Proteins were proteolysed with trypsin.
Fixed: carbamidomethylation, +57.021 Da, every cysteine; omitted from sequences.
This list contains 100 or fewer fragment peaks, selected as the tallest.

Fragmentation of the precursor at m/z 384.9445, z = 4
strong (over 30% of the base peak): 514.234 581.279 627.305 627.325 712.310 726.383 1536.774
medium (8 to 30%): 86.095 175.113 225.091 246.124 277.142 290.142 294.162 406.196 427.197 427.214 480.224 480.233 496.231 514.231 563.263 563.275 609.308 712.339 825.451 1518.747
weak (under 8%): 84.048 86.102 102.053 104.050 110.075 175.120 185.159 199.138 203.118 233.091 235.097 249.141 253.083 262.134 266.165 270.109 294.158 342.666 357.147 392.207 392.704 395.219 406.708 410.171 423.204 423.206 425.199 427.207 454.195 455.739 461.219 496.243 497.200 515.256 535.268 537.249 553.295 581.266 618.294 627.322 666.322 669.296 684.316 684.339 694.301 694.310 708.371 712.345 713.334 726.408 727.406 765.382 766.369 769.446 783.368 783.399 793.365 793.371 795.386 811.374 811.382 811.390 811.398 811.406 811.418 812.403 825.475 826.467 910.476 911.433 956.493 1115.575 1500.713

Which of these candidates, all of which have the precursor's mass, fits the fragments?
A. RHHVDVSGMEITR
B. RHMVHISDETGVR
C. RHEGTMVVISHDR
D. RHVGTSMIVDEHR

Result: C, RHEGTMVVISHDR. b and y ions matched: 2 for A, 2 for B, 16 for C and 2 for D.

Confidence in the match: secure, 99%
Assigned peaks: 175.120 -> y1 | 290.142 -> y2 | 427.207 -> y3 | 514.234 -> y4 | 627.322 -> y5 | 726.383 -> y6 | 825.451 -> y7 | 956.493 -> y8 | 294.162 -> b2 | 423.206 -> b3 | 480.233 -> b4 | 581.279 -> b5 | 712.310 -> b6 | 811.390 -> b7 | 406.196 -> b7 2+ | 455.739 -> b8 2+ | 410.171 -> y3-NH3 | 496.231 -> y4-H2O | 609.308 -> y5-H2O | 708.371 -> y6-H2O | 277.142 -> b2-NH3 | 563.263 -> b5-H2O | 694.310 -> b6-H2O | 793.371 -> b7-H2O | 395.219 -> a3 | 684.316 -> a6 | 86.095 -> imm(L/I) | 102.053 -> imm(E) | 104.050 -> imm(M)